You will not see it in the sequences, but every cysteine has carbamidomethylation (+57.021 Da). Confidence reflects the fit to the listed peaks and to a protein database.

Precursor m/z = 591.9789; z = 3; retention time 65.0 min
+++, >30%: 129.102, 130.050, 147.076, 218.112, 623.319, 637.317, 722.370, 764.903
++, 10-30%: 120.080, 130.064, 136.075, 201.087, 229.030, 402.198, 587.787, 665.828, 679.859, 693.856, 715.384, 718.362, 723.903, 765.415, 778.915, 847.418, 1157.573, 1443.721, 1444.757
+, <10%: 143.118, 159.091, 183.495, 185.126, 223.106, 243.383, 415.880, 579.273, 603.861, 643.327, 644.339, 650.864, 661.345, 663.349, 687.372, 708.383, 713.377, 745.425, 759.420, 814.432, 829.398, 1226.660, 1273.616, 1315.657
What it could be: {"KTGN[+0.9840]AGSRLACGVIGIAQ": "highly likely, 85%"}
Formula: C73H128N24O25S | From protein: Superoxide dismutase [Cu-Zn] (SOD1, P00441) | Protein positions: 137-154 | Precursor neutral mass: 1772.915 Da | Order taken from the database: K1-N4, A5-G12
Annotation: 130.050 (y1-NH3); 147.076 (y1); 185.126 (internal LA); 201.087 (y2-NH3); 218.112 (y2); 402.198 (b4); 579.273 (b12-NH3^2+); 587.787 (b12^2+); 637.317 (b13^2+); 693.856 (b14^2+); 713.377 (b15-H2O^2+); 722.370 (b15^2+); 778.915 (b16^2+); 814.432 (b17^2+); 1226.660 (y12-H2O); 1273.616 (b13); 1443.721 (b15)

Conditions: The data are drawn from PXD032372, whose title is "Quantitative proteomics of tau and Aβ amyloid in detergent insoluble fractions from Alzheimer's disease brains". Taxonomy: Homo sapiens. Conditions of this sample: material: frontal cortex; clinical group: Alzheimer's disease. Digestion protease: Lys-N. Spectra were recorded on Orbitrap Eclipse using HCD fragmentation.